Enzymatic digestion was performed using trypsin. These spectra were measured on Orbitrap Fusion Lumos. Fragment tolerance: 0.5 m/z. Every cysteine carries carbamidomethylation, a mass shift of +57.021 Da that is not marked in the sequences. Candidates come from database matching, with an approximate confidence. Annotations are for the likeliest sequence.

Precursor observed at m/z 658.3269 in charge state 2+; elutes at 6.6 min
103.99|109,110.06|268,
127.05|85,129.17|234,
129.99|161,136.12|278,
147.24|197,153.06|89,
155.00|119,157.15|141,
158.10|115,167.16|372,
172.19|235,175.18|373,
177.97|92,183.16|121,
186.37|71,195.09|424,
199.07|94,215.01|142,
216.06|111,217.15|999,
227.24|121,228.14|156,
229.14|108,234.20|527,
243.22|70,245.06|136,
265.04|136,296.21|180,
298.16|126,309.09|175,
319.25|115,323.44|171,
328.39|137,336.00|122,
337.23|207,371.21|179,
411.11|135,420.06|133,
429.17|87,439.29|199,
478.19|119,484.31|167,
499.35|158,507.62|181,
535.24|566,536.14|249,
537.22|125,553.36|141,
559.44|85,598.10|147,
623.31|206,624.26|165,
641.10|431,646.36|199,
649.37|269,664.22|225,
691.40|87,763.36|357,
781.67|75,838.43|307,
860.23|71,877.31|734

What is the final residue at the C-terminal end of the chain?
That is lysine (K).

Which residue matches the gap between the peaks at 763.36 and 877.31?
Here the gap is 113.95, a match for asparagine (N) with its residue mass of 114.04.

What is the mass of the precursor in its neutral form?
Take the m/z, subtract 1.00728, multiply what remains by 2, and you get 1314.639 Da.

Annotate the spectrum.
* 147.24 = y1
* 234.20 = y2
* 478.19 = y4
* 535.24 = y5
* 664.22 = y6
* 763.36 = y7
* 877.31 = y8
* 245.06 = b2
* 439.29 = b4
* 553.36 = b5
* 838.43 = b8
* 129.17 = y1-18
* 646.36 = y6-18
* 860.23 = y8-17
* 227.24 = b2-18
* 217.15 = a2
* 649.37 = p-18^2
* 110.06 = H immonium

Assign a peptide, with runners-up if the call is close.
MIGHNVEGPFSK
Confidence: 99%

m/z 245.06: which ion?
m/z: 245.06 | Ion: b2 | Description: the first 2 residues (MI), charge 1+